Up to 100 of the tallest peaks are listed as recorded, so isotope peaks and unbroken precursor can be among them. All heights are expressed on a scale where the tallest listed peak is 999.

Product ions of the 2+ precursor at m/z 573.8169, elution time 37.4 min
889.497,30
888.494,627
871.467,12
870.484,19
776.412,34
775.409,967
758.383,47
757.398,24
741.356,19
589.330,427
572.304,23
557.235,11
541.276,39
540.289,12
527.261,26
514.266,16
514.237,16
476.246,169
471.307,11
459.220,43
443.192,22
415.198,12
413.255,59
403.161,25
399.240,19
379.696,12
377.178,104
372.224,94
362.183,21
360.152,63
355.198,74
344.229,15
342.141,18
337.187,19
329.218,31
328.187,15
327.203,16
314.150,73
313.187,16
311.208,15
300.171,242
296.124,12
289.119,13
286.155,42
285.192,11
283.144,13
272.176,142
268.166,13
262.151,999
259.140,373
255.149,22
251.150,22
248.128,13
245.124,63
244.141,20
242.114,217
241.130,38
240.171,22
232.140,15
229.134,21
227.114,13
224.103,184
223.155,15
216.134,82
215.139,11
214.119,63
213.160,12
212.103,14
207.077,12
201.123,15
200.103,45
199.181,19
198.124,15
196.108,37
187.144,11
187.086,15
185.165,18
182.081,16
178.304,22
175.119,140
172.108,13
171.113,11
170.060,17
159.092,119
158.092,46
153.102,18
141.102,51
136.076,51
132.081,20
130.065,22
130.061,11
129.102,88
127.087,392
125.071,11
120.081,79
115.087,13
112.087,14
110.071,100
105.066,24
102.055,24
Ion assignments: Imm-R-NH3 112.087, y1-NH3 158.092, Imm-W 159.092, y1 175.119, internal-LV-CO 185.165, internal-LV 213.160, b2-H2O 241.130, b2-NH3 242.114, y2-H2O 244.141, y2-NH3 245.124, b2 259.140, y2 262.151, internal-IW-CO 272.176, internal-K[+43.0058]I 285.192, internal-IW 300.171, internal-LVD 328.187, a3 344.229, b3-NH3 355.198, y3-NH3 360.152, b3 372.224, y3 377.178, y6-NH3²⁺ 379.696, internal-WLV 399.240, internal-IWL 413.255, y4-NH3 459.220, y4 476.246, internal-WLVD 514.266, b4-H2O 540.289, b4-NH3 541.276, y5 589.330, y6-H2O 757.398, y6-NH3 758.383, y6 775.409, y6 isotope 776.412, y7-H2O 870.484, y7-NH3 871.467, y7 888.494, y7 isotope 889.497
Proposed sequence: SK[+43.0058]IWLVDSR
Conf.: 85%
Modified residues: carbamylation on K2
Elemental formula: C51H83N15O15
Error: -0.1 ppm
Intensity explained: 72%
Source protein: Malic enzyme (O3P69_009374, A0AAW0SV84)
Position in protein: 363-371
Observed mass: 1145.619 Da
Order taken from the database: S1-K2

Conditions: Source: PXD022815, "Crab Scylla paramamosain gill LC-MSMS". In terms of species, the sample is from Scylla paramamosain. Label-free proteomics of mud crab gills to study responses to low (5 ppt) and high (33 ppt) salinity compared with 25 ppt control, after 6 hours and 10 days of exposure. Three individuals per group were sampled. Proteolysis was carried out with trypsin. Data were collected with HCD fragmentation on Orbitrap Fusion Lumos.